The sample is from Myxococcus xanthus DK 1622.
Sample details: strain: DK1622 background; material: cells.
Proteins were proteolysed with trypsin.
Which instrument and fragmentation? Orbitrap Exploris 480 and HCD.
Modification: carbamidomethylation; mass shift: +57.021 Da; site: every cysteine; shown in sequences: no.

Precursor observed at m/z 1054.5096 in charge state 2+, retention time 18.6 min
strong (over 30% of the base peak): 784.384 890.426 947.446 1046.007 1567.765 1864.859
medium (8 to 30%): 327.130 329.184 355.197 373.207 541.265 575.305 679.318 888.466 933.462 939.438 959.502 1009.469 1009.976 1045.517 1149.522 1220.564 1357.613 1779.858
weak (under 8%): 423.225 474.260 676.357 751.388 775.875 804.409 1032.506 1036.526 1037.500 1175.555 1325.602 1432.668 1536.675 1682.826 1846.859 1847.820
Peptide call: TLNPDPLHASEEGATTTEPK
Reliability: firm
Competing matches: nothing close
Elemental formula: C89H142N24O35; Monoisotopic mass: 2107.0069 Da; Precursor mass error: -1.1 ppm; Explained intensity: 90%; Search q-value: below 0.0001; Protein match: tRNA-cytidine(32) 2-sulfurtransferase (ttcA, Q1CZQ8); Location: 251-270; Species: Myxococcus xanthus; Observed mass: 2107.005 Da; Order not shown by the fragments: T1-L2, P4-D5, P6-L7, S10-E11, G13-A14, P19-K20
Annotated peaks: 890.426 y17^2+ | 784.384 y15^2+ | 947.446 y18^2+ | 1046.007 parent-NH3^2+ | 1864.859 b18 | 1567.765 y15 | 1220.564 y12 | 1045.517 parent-H2O^2+ | 1149.522 y11 | 1357.613 y13 | 888.466 b8 | 355.197 y3-H2O | 933.462 y9 | 541.265 b5 | 959.502 b9 | 329.184 b3 | 1779.858 y17 | 575.305 y5 | 327.130 internal-NPD | 373.207 y3 | 679.318 y13^2+ | 474.260 y4 | 804.409 y8 | 775.875 y15-NH3^2+ | 676.357 y6 | 1432.668 b14 | 1175.555 b11 | 751.388 b7 | 1847.820 b18-NH3 | 1846.859 b18-H2O | 423.225 internal-PDPL